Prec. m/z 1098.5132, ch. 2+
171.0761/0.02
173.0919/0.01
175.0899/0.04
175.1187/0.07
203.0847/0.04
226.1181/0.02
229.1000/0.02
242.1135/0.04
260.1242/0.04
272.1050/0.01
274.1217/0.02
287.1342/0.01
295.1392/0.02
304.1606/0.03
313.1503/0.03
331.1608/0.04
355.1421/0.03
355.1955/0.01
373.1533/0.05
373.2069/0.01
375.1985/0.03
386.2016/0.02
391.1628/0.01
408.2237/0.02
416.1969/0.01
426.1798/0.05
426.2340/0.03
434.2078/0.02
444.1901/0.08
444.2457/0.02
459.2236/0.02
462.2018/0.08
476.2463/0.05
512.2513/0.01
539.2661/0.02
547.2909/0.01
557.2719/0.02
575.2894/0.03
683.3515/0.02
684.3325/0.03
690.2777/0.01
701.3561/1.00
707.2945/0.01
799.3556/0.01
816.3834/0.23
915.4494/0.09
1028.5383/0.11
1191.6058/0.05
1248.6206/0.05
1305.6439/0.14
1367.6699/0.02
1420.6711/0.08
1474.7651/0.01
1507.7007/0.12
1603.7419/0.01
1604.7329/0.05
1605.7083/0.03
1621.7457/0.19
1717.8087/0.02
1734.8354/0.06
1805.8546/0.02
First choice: AMSTAINSDGGYLVDPQTAER
How sure: 99%
Lower-ranked matches: nothing close
PTMs: none | Calculated monoisotopic mass: 2195.0165 Da | Precursor mass error: -2.1 ppm | Share of listed intensity explained: 86% | Cleavages seen: 17 of 20 | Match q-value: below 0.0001 | From protein: Major capsid protein, HK97 family (SPO2261, Q5LR69) | Position in protein: 99-119 | Stretches of unproven order: A1-M2, S3-T4, P16-Q17
Matched peaks: 701.3561 = y6, 816.3834 = y7, 1621.7457 = y15, 1305.6439 = y12, 1507.7007 = y14, 1028.5383 = y9, 915.4494 = y8, 462.2018 = b5, 444.1901 = b5-H2O, 1420.6711 = y13, 175.1187 = y1, 1734.8354 = y16, 373.1533 = b4-H2O, 1191.6058 = y10, 476.2463 = y4, 1248.6206 = y11, 242.1135 = internal-STA-H2O, 203.0847 = b2, 260.1242 = internal-STA, 175.0899 = a2, 375.1985 = y3, 304.1606 = y2, 684.3325 = y6-NH3, 575.2894 = b6, 434.2078 = a5, 683.3515 = y6-H2O, 226.1181 = internal-PQ, 386.2016 = internal-AINS, 557.2719 = b6-H2O, 1805.8546 = y17, 459.2236 = y4-NH3, 1717.8087 = y16-NH3, 547.2909 = a6, 391.1628 = b4, 799.3556 = y7-NH3, 373.2069 = internal-STAI, 1603.7419 = y15-H2O, 272.1050 = b3-H2O, 173.0919 = internal-TA, 287.1342 = y2-NH3

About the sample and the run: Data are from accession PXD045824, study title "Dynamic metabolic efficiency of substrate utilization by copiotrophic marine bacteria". Species in the dataset: Alteromonas macleodii and Ruegeria pomeroyi DSS-3. Experimental condition: strain: DSS-3; material: cells; medium: acetate. Digestion was done with trypsin. Source instrument: Orbitrap Fusion.